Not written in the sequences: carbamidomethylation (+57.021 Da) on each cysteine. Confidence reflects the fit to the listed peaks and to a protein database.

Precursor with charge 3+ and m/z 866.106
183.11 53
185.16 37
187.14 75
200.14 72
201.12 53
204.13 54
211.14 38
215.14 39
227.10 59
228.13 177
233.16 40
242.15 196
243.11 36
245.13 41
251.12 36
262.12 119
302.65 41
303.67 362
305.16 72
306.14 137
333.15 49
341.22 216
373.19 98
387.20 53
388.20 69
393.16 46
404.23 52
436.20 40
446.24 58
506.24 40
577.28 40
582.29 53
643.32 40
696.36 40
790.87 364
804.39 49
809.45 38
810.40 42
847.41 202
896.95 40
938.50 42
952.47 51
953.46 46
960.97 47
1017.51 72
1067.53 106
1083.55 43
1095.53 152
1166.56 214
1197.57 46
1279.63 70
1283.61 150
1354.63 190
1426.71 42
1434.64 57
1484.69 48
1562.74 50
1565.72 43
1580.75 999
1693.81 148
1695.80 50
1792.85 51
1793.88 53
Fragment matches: y_5 at 696.36, y_6 at 809.45, y_7 at 938.50, y_8 at 1067.53, y_10 at 1283.61, y_11 at 1354.63, y_13 at 1580.75, y_13 2+ at 790.87, y_14 at 1693.81, y_14 2+ at 847.41, y_15 2+ at 896.95, y_16 2+ at 960.97, y_17 2+ at 1017.51, b_3 at 228.13, y_13-H2O at 1562.74, y_16-NH3 2+ at 952.47, a_3 at 200.14, internal-IT-CO at 187.14, internal-LP at 211.14, internal-IT at 215.14, internal-PE at 227.10, internal-LQ at 242.15, internal-ML at 245.13, internal-GGF at 262.12, internal-AGGF at 333.15, internal-LQV at 341.22, internal-MLQ at 373.19, internal-GGFM at 393.16
Potential peptides: {"VAGGFMLQVLPEASEEEITRYEK": "confident"}
Intensity explained: 61%; Bonds covered: 12 of 22; Organism: Streptococcus mutans; Measured neutral mass: 2595.296 Da; Order taken from the database: V1-G3, G4-M6, P11-E12, S14-E15, T19-K23

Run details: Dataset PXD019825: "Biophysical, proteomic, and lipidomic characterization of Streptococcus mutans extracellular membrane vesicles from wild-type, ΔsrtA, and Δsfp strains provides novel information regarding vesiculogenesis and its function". Organism of origin: Streptococcus mutans serotype C. Sample conditions: material: cytoplasmic membrane; medium: Terleckyj defined medium; genotype: wild type. Digestion protease: trypsin. Instrument = Q Exactive HF.